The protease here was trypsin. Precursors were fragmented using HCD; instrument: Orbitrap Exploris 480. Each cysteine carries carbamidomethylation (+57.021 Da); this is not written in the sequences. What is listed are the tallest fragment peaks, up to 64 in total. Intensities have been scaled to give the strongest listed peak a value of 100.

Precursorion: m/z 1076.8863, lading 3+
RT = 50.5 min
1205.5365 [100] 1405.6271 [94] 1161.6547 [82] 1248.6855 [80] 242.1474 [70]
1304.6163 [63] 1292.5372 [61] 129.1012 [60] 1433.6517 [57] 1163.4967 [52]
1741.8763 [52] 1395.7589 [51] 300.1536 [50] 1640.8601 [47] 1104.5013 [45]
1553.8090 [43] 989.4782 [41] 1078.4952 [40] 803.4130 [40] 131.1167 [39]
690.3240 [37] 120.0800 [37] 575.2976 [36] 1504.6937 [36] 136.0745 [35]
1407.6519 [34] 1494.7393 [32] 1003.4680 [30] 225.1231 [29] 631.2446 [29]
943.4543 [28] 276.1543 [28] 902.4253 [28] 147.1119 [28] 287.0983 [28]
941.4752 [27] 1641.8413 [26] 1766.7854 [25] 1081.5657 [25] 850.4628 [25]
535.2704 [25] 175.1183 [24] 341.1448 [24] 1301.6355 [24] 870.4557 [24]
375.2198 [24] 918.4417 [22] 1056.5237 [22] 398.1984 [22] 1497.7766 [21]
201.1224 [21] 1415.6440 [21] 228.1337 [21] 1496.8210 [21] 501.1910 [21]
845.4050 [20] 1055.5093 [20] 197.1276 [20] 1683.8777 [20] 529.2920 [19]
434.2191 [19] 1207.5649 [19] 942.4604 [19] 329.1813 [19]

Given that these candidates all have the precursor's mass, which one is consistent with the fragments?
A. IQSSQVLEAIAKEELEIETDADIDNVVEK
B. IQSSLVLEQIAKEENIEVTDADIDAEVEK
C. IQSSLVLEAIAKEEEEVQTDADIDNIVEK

Choice B (IQSSLVLEQIAKEENIEVTDADIDAEVEK). A count of matched b and y ions gives 5 for A, 15 for B and 7 for C.

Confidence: confident, 99%
Assignments:
147.1119,y1
276.1543,y2
375.2198,y3
575.2976,y5
690.3240,y6
803.4130,y7
918.4417,y8
989.4782,y9
1104.5013,y10
1205.5365,y11
1304.6163,y12
1433.6517,y13
242.1474,b2
329.1813,b3
529.2920,b5
129.1012,y1-H2O
1415.6440,y13-H2O
225.1231,b2-NH3
398.1984,b4-H2O
300.1536,internal ADI